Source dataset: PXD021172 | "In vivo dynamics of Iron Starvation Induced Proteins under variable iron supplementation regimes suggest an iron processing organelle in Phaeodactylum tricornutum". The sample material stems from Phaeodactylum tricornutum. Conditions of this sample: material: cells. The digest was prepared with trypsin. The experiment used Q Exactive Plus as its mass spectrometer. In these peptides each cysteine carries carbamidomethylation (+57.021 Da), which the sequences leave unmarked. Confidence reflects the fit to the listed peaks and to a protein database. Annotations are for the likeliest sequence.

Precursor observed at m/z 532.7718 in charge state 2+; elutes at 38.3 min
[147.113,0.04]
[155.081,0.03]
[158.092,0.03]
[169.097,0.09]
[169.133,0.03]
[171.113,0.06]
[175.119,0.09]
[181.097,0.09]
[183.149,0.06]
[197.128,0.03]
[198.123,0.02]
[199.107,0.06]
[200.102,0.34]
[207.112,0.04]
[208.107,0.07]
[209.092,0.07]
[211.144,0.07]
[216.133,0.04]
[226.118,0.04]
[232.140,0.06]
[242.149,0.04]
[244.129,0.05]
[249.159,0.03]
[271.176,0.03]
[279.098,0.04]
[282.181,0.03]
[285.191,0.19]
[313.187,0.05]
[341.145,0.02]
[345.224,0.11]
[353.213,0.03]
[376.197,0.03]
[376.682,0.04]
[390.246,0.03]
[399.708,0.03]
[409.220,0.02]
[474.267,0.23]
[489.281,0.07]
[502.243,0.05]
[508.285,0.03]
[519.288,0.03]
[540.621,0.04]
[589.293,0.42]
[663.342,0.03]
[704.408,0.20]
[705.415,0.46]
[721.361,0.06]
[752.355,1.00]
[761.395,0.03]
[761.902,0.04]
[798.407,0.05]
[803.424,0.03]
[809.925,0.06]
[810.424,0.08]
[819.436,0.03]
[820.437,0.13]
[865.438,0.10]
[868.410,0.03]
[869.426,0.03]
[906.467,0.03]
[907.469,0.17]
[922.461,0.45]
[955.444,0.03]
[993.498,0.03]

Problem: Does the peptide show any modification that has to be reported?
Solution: No, none to report.

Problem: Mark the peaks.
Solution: 158.092: y1-17; 171.113: internal GL; 175.119: y1; 200.102: b3; 232.140: y2; 242.149: internal AGL; 279.098: internal YD; 285.191: a4; 313.187: b4; 345.224: y3; 376.682: y6^2+; 474.267: y4; 589.293: y5; 752.355: y6; 865.438: y7; 922.461: y8; 993.498: y9

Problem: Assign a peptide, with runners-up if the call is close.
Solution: {"AAGLYDELGR": "99%"}